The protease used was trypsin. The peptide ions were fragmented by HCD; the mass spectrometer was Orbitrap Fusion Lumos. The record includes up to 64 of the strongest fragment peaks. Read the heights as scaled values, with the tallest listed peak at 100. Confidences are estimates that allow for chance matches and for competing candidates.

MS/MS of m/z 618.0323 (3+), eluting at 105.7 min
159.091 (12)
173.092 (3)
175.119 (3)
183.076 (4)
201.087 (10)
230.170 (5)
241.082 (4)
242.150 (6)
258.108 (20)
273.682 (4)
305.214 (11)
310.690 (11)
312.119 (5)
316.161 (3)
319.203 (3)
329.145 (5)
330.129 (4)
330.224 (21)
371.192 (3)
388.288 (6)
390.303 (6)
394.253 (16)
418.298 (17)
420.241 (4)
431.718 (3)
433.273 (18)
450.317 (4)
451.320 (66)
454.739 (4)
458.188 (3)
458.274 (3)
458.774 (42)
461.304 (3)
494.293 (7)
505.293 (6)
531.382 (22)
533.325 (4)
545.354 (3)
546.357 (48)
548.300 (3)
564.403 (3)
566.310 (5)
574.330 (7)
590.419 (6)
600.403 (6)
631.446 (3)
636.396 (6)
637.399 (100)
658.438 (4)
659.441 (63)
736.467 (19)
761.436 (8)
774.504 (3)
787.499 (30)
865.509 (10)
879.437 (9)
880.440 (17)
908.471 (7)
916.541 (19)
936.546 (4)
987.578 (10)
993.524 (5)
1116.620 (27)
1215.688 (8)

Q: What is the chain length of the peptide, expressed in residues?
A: It has 10 residues.

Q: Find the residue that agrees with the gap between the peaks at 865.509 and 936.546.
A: With a residue mass of 71.037, alanine (A) matches the gap of 71.037.

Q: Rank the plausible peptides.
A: [TMTpro]-QLLQEAEVWK[TMTpro], probability 99%

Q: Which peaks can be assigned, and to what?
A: [(159.091, "immonium W"), (173.092, "int(EA-28)"), (183.076, "int(EA-18)"), (201.087, "int(EA)"), (242.150, "int(LQ)"), (258.108, "int(QE)"), (305.214, "whole tag"), (310.690, "y2-17^2"), (312.119, "int(EAE-18)"), (319.203, "y2^2"), (329.145, "int(QEA)"), (330.129, "int(EAE)"), (371.192, "int(LQE)"), (433.273, "b1"), (451.320, "y1"), (458.188, "int(QEAE)"), (546.357, "b2"), (631.446, "a3"), (637.399, "y2"), (659.441, "b3"), (736.467, "y3"), (787.499, "b4"), (865.509, "y4"), (916.541, "b5"), (936.546, "y5"), (987.578, "b6"), (1116.620, "b7"), (1215.688, "b8")]

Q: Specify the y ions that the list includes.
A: y1, y2, y3, y4 and y5.

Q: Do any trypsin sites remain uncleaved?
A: Zero missed sites.

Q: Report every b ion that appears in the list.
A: b1, b2, b3, b4, b5, b6, b7 and b8.

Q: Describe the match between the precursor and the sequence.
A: We calculate m/z 618.0323, so the error is 0.0 ppm.